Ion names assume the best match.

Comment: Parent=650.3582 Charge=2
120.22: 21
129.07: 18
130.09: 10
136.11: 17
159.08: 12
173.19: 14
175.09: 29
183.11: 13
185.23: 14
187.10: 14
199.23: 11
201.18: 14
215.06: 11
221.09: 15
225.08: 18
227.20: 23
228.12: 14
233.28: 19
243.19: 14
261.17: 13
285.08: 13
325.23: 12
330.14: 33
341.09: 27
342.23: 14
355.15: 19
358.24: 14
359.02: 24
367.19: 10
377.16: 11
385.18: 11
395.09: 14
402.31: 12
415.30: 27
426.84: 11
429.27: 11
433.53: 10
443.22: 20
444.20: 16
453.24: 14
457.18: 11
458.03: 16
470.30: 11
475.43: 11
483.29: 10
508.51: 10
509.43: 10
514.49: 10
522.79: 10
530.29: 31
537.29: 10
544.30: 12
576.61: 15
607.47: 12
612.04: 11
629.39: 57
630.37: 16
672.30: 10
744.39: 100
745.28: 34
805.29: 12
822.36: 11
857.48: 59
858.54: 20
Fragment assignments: y1 +R = 175.09, y3 +NI = 402.31, y4 +Q = 530.29, y5 +V = 629.39, y6 +D = 744.39, y7 +L = 857.48, y7++ = 429.27, b2 +(-17.03)-QA = 183.11, b3 +F = 330.14, b4 +L = 443.22, y3-NH3 = 385.18, a4 = 415.30, imm F = 120.22, y5 M+1 = 630.37, y6 M+1 = 745.28, y7 M+1 = 858.54
Peptide call: (-17.03)-QAFLLDVQNIR 99%
Chemical formula: C59H94N16O17
Error: +2.7 ppm
Explained intensity: 43%
Protein's organism: Mus musculus

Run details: Sample source (organism): Mus musculus. Recorded for this sample: material: spinal cord lysate; extract: SDS-PAGE gel slice, in-gel trypsin digest. Spectra were acquired on Orbitrap Fusion Lumos. MS2 resolution: low (0.5 m/z tolerance).